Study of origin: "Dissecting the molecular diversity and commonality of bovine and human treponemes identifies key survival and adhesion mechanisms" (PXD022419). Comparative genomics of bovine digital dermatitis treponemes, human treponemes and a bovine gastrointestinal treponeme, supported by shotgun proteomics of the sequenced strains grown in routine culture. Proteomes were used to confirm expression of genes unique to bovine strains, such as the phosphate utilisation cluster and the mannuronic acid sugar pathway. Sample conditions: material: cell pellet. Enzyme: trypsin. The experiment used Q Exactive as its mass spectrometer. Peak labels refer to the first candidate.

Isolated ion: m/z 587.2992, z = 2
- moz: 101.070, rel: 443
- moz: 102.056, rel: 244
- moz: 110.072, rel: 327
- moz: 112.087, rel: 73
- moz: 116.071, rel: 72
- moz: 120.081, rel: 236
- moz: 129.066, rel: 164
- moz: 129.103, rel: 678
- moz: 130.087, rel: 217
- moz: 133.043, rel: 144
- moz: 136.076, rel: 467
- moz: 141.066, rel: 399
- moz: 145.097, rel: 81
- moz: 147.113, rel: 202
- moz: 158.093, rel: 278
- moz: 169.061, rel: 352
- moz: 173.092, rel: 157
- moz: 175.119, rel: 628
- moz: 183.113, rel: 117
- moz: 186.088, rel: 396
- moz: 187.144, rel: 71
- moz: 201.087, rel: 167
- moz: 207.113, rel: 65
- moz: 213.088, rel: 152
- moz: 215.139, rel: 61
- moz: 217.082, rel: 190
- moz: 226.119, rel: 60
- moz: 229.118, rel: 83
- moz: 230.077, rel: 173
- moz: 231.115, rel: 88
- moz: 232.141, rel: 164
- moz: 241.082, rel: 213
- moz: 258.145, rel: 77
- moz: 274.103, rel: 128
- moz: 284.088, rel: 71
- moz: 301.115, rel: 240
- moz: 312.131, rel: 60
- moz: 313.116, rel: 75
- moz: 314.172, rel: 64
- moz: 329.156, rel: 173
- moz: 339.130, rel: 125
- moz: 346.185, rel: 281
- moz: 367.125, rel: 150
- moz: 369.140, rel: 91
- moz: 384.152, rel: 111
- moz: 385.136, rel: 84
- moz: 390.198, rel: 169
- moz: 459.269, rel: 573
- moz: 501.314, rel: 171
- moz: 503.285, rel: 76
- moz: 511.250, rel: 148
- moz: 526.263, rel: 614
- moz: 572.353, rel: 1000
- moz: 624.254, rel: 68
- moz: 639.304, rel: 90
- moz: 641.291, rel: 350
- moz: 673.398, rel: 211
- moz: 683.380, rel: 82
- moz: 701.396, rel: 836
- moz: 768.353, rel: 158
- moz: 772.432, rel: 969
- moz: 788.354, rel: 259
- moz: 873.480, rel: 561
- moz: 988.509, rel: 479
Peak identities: 175.119 y1, 232.141 y2, 346.185 y3, 459.269 y4, 572.353 y5, 701.396 y6, 772.432 y7, 873.480 y8, 988.509 y9, 186.088 b2, 301.115 b3, 329.156 y3-NH3, 683.380 y6-H2O, 169.061 b2-NH3, 284.088 b3-NH3, 384.152 b4-H2O, 385.136 b4-NH3, 158.093 a2, 145.097 internal TA-CO, 173.092 internal TA, 201.087 internal AE, 217.082 internal DT, 230.077 internal ND, 314.172 internal AEI, 102.056 E immonium, 112.087 R-NH3 immonium
Likeliest peptide: ANDTAEIINGR
Posterior probability: 99%
Other contenders: none
PTMs: none; Molecular formula: C47H80N16O19; Backbone bonds with an ion: 9 of 10; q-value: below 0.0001; Protein: Methyl-accepting chemotaxis protein (HMPREF9195_00703, A0AA87TFD2); Precursor neutral mass: 1172.584 Da; Residues whose order the peaks leave open: A1-N2